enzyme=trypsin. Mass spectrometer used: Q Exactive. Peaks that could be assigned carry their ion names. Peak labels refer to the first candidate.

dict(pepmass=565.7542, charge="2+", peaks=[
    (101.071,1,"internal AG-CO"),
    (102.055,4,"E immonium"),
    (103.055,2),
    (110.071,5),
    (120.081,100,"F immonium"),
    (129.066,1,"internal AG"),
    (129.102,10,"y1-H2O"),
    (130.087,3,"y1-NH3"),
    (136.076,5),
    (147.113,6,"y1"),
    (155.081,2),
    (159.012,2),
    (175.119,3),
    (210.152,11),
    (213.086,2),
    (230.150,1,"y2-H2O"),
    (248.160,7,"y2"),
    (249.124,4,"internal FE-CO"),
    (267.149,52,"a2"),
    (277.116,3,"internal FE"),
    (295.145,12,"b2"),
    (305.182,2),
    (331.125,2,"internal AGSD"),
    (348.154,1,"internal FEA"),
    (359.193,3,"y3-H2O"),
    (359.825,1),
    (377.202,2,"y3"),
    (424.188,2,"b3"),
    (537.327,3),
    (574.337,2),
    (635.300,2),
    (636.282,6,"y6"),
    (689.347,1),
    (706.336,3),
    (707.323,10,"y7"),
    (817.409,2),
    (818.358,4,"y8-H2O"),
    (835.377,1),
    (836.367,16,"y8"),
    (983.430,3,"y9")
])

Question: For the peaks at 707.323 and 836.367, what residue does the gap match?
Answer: The distance between the peaks is 129.044, which fits the residue mass of glutamate (E), 129.043.

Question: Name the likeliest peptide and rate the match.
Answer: FFEAGSDQ(+0.98)TK (confidence 99%)

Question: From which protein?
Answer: Valine--tRNA ligase (valS, Q05873), residues 30 to 39.

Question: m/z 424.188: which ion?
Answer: m/z 424.188 represents b3, namely the first 3 residues (FFE), charge 1+.